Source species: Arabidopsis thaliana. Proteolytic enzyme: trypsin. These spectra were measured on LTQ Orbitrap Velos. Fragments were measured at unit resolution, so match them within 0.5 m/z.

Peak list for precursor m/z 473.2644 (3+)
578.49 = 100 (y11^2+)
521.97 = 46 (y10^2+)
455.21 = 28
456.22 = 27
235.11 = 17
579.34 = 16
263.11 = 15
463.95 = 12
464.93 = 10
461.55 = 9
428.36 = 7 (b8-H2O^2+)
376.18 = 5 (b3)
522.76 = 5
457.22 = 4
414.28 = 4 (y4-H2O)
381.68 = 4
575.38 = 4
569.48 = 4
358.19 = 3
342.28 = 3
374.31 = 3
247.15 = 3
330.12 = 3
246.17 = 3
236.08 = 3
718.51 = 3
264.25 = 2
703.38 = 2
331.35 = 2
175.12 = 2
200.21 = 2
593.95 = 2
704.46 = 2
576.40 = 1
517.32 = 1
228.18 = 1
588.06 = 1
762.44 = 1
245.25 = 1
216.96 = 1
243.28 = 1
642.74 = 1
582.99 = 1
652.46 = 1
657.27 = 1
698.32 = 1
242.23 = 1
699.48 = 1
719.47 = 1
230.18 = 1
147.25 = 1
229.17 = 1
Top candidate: NFNLTGLILGNNK
Confidence: 90%
PTMs: none
Formula: C63H104N18O19
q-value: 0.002